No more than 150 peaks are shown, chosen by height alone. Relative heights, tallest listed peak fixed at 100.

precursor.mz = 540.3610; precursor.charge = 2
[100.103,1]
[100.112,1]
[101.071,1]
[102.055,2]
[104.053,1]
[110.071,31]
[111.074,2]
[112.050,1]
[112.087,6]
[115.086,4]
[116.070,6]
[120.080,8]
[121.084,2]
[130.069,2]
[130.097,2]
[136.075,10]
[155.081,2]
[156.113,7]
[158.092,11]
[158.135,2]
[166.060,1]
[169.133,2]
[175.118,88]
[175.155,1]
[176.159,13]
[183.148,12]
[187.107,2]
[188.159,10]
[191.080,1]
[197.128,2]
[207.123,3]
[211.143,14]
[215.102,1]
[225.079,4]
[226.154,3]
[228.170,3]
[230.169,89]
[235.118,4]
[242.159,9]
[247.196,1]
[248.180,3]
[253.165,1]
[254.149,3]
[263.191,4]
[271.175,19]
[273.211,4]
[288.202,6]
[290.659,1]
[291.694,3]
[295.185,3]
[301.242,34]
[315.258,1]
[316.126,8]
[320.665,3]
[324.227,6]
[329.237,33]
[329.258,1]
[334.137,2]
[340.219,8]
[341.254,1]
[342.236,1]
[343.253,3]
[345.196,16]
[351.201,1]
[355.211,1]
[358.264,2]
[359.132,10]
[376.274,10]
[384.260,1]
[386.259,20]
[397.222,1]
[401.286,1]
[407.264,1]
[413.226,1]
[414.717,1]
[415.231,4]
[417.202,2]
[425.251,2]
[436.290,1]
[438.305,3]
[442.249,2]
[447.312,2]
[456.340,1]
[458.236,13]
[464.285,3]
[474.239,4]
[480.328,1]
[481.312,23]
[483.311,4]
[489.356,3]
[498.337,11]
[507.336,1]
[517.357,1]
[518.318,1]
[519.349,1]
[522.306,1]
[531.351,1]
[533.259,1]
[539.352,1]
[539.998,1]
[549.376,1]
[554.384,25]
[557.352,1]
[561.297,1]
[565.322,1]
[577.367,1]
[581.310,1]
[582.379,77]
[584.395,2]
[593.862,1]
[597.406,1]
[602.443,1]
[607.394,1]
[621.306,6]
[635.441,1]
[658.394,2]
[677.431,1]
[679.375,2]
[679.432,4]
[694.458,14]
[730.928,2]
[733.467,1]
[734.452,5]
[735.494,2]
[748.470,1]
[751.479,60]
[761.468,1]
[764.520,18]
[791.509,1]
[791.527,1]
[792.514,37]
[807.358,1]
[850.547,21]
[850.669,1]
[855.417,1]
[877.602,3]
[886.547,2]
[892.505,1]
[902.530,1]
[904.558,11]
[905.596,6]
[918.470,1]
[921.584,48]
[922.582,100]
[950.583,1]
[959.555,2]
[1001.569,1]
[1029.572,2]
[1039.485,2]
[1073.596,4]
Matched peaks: 175.118 y1 +R | 288.202 y2 +I | 401.286 y3 +I | 498.337 y4 +P | 597.406 y5 +V | 694.458 y6 +P | 751.479 y7 +G | 329.237 b1 +(tmt)-V | 386.259 b2 +G | 483.311 b3 +P | 582.379 b4 +V | 679.432 b5 +P | 792.514 b6 +I | 905.596 b7 +I | 158.092 y1-NH3 | 271.175 y2-NH3 | 384.260 y3-NH3 | 480.328 y4-H2O | 481.312 y4-NH3 | 677.431 y6-NH3 | 734.452 y7-NH3 | 301.242 a1 | 358.264 a2 | 554.384 a4 | 764.520 a6 | 877.602 a7 | 531.351 parent-H2O²⁺ | 155.081 GP internal | 169.133 PV-CO internal | 183.148 PI-CO internal | 197.128 PV internal | 211.143 PI internal | 254.149 GPV internal | 324.227 PII internal | 351.201 GPVP internal | 407.264 PVPI internal | 112.087 R-NH3 immonium | 230.169 cleaved tag
Best hit: (tmt)-VGPVPIIR
Reliability: 0.99
Modifications: a TMT 6/10/11-plex tag on the N-terminus | Formula: C48[13C]4H91N12[15N]O11 | Theoretical neutral mass: 1078.7066 Da | Precursor mass error: +0.8 ppm | Matched intensity: 56% | Backbone bonds with an ion: 7 of 7 | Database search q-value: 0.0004 | Organism: Nematostella vectensis

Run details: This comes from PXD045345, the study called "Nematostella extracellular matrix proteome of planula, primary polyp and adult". The material is from Nematostella vectensis. Experimental condition: material: decellularized mesoglea (extracellular matrix). Proteolysis: trypsin. Instrument of acquisition: Q Exactive.